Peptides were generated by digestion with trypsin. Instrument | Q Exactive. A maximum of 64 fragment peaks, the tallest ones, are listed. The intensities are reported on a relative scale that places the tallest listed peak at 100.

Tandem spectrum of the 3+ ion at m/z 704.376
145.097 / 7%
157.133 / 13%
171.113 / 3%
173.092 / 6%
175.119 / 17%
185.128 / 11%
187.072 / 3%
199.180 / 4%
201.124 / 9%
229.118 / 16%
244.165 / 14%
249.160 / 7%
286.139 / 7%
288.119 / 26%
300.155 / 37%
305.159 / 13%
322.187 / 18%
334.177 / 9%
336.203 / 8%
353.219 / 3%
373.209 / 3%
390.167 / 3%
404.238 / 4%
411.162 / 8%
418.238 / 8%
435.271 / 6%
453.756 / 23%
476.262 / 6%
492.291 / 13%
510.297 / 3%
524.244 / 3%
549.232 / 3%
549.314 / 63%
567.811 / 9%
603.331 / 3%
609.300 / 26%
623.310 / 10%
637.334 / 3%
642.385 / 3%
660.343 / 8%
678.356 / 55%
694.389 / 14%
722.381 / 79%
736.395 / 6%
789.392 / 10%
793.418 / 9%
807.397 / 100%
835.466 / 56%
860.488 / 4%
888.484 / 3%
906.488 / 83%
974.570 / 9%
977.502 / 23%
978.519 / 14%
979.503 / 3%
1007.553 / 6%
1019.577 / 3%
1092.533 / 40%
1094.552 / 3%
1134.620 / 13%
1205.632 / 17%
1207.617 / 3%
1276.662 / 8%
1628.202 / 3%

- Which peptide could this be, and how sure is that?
  VVHSADLIALEAVDEGGIFR (prob. 99%)

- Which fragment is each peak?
  y1	175.119
y2	322.187
y3	435.271
y4	492.291
y5	549.314
y6	678.356
y10	1092.533
y12	1276.662
b3	336.203
b6	609.300
b7	722.381
b8	835.466
b8²⁺	418.238
b9²⁺	453.756
b10²⁺	510.297
y6-H2O	660.343
b5-H2O	476.262
a7	694.389
internal IA-CO	157.133
internal AV	171.113
internal IA	185.128
internal AD	187.072
internal DL-CO	201.124
internal DL	229.118
internal AVD	286.139
internal ADL	300.155
internal HSAD	411.162

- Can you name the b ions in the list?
  b3, b6, b7, b8, b9 and b10.

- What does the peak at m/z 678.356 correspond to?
  The ion y6 accounts for m/z 678.356: the last 6 residues (EGGIFR), charge 1+.

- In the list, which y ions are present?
  y1, y2, y3, y4, y5, y6, y10 and y12.